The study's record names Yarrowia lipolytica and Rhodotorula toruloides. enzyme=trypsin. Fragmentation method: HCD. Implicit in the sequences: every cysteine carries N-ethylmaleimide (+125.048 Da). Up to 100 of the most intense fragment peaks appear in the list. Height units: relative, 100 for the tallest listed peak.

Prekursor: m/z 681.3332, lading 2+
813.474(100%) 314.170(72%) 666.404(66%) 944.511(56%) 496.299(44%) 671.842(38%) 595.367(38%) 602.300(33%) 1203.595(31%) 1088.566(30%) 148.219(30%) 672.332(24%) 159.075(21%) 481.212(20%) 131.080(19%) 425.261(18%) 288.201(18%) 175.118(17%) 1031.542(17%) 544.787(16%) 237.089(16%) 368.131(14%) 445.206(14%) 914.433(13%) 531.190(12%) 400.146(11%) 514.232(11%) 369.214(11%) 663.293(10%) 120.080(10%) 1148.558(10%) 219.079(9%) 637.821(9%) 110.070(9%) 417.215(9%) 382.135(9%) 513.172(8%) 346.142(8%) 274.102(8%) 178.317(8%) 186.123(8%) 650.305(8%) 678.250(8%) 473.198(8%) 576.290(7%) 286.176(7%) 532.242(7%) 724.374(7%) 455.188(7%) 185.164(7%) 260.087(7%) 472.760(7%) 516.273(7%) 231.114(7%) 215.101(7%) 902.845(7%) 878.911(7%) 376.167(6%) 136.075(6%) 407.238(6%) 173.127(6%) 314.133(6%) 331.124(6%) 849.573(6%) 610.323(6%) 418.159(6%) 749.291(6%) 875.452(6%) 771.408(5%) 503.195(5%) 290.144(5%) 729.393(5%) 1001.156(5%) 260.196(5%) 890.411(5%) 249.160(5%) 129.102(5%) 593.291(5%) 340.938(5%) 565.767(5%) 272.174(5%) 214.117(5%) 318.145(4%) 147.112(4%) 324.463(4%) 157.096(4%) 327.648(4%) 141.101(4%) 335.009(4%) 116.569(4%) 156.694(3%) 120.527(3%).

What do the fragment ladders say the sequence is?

Precursor m/z 681.3332 at 2+ works out to 1360.652 Da neutral mass.

y series read C-terminus first; origin at water plus a proton (19.018):
y1 175.118: +156.100 = R
y2 288.201: +113.083 = L/I
y3 425.261: +137.060 = H
y4 496.299: +71.038 = A
y5 595.367: +99.068 = V
y6 666.404: +71.037 = A
y7 813.474: +147.070 = F
y8 944.511: +131.037 = M
y9 1031.542: +87.031 = S
y10 1088.566: +57.024 = G
y11 1203.595: +115.029 = D
Going from the last y ion to the whole peptide (MH+): 158.06 = perhaps A + S, or G + T (order unknown)

The b series goes from the N-terminus, and its starting value is a proton (1.007):
b2 159.075: +158.068 = perhaps A + S, or G + T (order unknown)
b3 274.102: +115.027 = D
b4 331.124: +57.022 = G
b5 418.159: +87.035 = S

So far the sequence reads [158.068]DGSMFAVAHLR, with masses in place of the unread parts. Mass does not tell L from I, so L stands for either.

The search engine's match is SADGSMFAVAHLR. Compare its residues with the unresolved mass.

- SA: calculated 158.069, observed 158.068
Peptide mass: 1360.656 Da (calculated).

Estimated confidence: near certain, 99%
Fragment annotation: [(110.070, "H immonium"), (120.080, "F immonium"), (131.080, "a2"), (159.075, "b2"), (175.118, "y1"), (219.079, "SM internal"), (260.087, "DGS internal"), (274.102, "b3"), (288.201, "y2"), (331.124, "b4"), (400.146, "b5-H2O"), (407.238, "y7 2+"), (418.159, "b5"), (425.261, "y3"), (472.760, "y8 2+"), (496.299, "y4"), (516.273, "y9 2+"), (531.190, "b6-H2O"), (544.787, "y10 2+"), (593.291, "y11-H2O 2+"), (595.367, "y5"), (602.300, "y11 2+"), (637.821, "y12 2+"), (666.404, "y6"), (672.332, "parent-H2O 2+"), (678.250, "b7-H2O"), (749.291, "b8-H2O"), (813.474, "y7"), (944.511, "y8"), (1031.542, "y9"), (1088.566, "y10"), (1203.595, "y11")]